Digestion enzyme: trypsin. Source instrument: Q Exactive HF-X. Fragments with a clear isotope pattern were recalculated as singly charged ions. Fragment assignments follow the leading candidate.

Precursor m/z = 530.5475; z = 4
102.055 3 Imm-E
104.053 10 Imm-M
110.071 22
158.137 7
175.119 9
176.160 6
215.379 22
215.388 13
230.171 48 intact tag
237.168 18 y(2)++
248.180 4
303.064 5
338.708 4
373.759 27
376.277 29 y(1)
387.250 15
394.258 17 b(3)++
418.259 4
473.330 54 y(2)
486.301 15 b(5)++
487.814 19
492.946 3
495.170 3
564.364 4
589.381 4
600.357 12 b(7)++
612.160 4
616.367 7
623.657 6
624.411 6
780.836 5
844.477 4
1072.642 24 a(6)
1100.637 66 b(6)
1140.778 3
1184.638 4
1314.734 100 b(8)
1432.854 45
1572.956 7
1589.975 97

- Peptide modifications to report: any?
  Yes, report a TMT 6/10/11-plex tag on the N-terminus, a TMT 6/10/11-plex tag on K1 and a TMT 6/10/11-plex tag on K13.

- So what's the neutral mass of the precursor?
  First m/z − 1.00728, then × 4: 2118.161 Da.

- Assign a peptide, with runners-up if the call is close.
  [+229.1629]-K[+229.1629]AEPSEVDMNSPK[+229.1629]
ID confidence: secure, 99%

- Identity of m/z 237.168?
  The m/z 237.168 peak is y(2)++, meaning the last 2 residues (PK), charge 2+.

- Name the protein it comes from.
  Nucleolar RNA helicase 2 (DDX21, Q9NR30), residues 61 to 73.

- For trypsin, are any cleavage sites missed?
  1 altogether: after K1.